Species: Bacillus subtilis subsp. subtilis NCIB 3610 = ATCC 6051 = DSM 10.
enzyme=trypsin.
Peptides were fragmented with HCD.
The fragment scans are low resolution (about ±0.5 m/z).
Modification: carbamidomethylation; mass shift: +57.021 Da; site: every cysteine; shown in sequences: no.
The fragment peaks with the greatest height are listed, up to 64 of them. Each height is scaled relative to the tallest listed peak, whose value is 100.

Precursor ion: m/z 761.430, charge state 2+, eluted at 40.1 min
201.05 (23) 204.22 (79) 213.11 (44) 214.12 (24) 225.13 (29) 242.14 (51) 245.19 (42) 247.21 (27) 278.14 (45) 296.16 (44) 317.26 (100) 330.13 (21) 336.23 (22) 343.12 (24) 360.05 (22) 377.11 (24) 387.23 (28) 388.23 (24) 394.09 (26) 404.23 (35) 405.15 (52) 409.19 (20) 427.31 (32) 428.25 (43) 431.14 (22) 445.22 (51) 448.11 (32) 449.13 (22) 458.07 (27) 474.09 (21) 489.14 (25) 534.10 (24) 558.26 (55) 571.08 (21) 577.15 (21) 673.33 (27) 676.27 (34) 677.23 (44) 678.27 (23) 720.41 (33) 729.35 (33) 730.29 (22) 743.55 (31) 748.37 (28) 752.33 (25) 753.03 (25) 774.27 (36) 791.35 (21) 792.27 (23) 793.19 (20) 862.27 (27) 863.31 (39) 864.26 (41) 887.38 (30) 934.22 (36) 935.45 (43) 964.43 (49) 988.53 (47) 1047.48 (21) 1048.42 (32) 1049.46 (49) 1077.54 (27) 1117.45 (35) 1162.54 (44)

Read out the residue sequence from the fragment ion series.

The 2+ precursor at m/z 761.430 corresponds to a neutral mass of 1520.845 Da.

y series from the C-terminal end, starting value H2O + H+ (19.018):
y2 204.22: +185.20 = maybe A + N, or G + K/Q; order not shown
y3 317.26: +113.04 = L/I
y4 445.22: +127.96 = K/Q
y5 558.26: +113.04 = L/I
y6 673.33: +115.07 = D
y7 774.27: +100.94 = T
y8 887.38: +113.11 = L/I
y9 988.53: +101.15 = T
y10 1117.45: +128.92 = E
From the last y ion up to MH+: 404.40 = residues not identified by this step

The b series is read from the N-terminus and starts from a proton (1.007):
b2 242.14: +241.13 = maybe K/Q + L/I; order not shown
b3 405.15: +163.01 = Y
b4 534.10: +128.95 = E
b6 748.37: +214.27 = maybe D + V, or L/I + T; order not shown
b8 964.43: +216.06 = maybe D + T, or E + S; order not shown
b9 1077.54: +113.11 = L/I

These steps get as far as [gap 241.13]YETLTDL(K/Q)L[gap 185.20], leaving the gaps open. L = Leu or Ile.

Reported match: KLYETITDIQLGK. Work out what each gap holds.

241.13: KL, 241.179 by calculation
185.20: GK, 185.116 by calculation
The peptide's calculated mass is 1520.845 Da.

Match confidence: high, 99%
Fragment matches: 317.26 y3; 204.22 y2; 558.26 y5; 405.15 b3; 242.14 b2; 445.22 y4; 964.43 b8; 988.53 y9; 774.27 y7; 1117.45 y10; 427.31 y4-H2O; 887.38 y8; 225.13 b2-NH3; 387.23 b3-H2O; 748.37 b6; 1077.54 b9; 673.33 y6; 752.33 precursor-H2O++; 534.10 b4; 377.11 a3